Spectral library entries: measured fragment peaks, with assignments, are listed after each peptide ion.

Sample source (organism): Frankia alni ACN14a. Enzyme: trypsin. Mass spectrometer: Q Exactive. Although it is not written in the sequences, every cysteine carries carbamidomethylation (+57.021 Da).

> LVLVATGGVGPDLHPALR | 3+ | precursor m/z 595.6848
- (1188.648 : 9) y(12)
- (986.436 : 18)
- (985.433 : 11)
- (975.540 : 60) y(9)
- (967.500 : 15)
- (918.516 : 29) y(8)
- (866.463 : 8)
- (800.356 : 7)
- (799.553 : 8)
- (798.548 : 7)
- (729.315 : 7)
- (710.368 : 7)
- (706.439 : 22) y(6)
- (685.464 : 19)
- (681.372 : 8) y(14)^2 13C
- (680.873 : 8) y(14)^2
- (645.852 : 9)
- (645.361 : 7)
- (593.353 : 26) y(5)
- (586.396 : 14)
- (520.251 : 8)
- (488.273 : 36) y(9)^2
- (459.761 : 11) y(8)^2
- (456.293 : 67) y(4)
- (416.287 : 8)
- (395.202 : 9)
- (326.244 : 31) b(3)
- (317.219 : 8)
- (304.161 : 7)
- (287.172 : 8)
- (287.135 : 9) internal-ATGG
- (284.197 : 12) internal-LVA
- (216.098 : 10) internal-TGG
- (213.160 : 100) b(2)
- (186.088 : 14)
- (185.165 : 87) a(2)
- (175.120 : 17) y(1)
- (171.113 : 8) internal-VA
- (143.118 : 8) internal-VA-CO
- (129.103 : 20)
Assignment confidence: secure, 99%

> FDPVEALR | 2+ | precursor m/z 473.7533
- (799.431 : 4) y(7)
- (759.439 : 5)
- (758.439 : 2)
- (684.405 : 73) y(6)
- (667.383 : 2) y(6)-NH3
- (628.404 : 3)
- (626.398 : 2)
- (587.352 : 39) y(5)
- (498.338 : 4)
- (488.283 : 75) y(4)
- (471.266 : 1)
- (470.274 : 3) y(4)-H2O
- (400.218 : 1) y(7)^2
- (397.207 : 4) internal-PVEA
- (359.240 : 15) y(3)
- (342.706 : 100) y(6)^2
- (333.700 : 1) y(6)-H2O^2
- (326.171 : 5) internal-PVE
- (288.203 : 3) y(2)
- (271.177 : 2) y(2)-NH3
- (263.103 : 19) b(2)
- (235.108 : 37) a(2)
- (217.097 : 25)
- (213.087 : 2) internal-DP
- (197.129 : 27) internal-PV
- (191.118 : 9)
- (190.087 : 2)
- (185.092 : 3) internal-DP-CO
- (175.119 : 16) y(1)
- (170.060 : 5)
- (169.134 : 58) internal-PV-CO
- (159.091 : 7)
- (158.092 : 2) y(1)-NH3
- (157.133 : 1)
- (149.071 : 4)
- (120.081 : 63) immonium F
- (101.071 : 1)
- (86.097 : 5) immonium L/I
- (72.081 : 4) immonium V
- (70.066 : 49) immonium P
Assignment confidence: secure, 99%